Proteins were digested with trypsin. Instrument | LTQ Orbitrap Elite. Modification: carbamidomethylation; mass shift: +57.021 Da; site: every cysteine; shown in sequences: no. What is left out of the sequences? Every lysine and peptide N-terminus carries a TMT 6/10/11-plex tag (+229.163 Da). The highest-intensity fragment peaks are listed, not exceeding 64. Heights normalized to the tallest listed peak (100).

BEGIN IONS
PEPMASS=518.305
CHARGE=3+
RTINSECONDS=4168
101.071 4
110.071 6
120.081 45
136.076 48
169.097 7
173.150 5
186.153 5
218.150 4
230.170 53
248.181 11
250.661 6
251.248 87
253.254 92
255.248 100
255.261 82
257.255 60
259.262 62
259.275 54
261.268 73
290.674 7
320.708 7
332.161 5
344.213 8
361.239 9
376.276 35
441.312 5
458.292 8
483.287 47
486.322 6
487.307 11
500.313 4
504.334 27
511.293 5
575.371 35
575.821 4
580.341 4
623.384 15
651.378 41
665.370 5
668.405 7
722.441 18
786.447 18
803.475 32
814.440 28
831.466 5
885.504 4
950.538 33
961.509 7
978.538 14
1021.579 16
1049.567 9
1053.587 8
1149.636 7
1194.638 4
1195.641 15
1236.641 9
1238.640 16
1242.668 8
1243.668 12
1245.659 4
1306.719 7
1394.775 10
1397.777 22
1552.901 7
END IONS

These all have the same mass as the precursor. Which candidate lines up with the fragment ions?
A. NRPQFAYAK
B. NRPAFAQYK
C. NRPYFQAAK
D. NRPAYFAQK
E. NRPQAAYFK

Option D, NRPAYFAQK. b and y ions with a match: 5 for A, 7 for B, 5 for C, 13 for D and 5 for E.

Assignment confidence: 0.99
Peak assignments: [(101.071, "Q immonium"), (120.081, "F immonium"), (136.076, "Y immonium"), (230.170, "cleaved tag"), (250.661, "b2++"), (290.674, "b3-NH3++"), (332.161, "internal PAY"), (344.213, "b1+"), (376.276, "y1+"), (483.287, "b2-NH3+"), (486.322, "y2-H2O+"), (487.307, "y2-NH3+"), (500.313, "b2+"), (504.334, "y2+"), (575.371, "y3+"), (580.341, "b3-NH3+"), (651.378, "b4-NH3+"), (668.405, "b4+"), (722.441, "y4+"), (803.475, "a5+"), (814.440, "b5-NH3+"), (831.466, "b5+"), (885.504, "y5+"), (950.538, "a6+"), (961.509, "b6-NH3+"), (978.538, "b6+"), (1021.579, "a7+"), (1049.567, "b7+"), (1053.587, "y7+"), (1552.901, "p+")]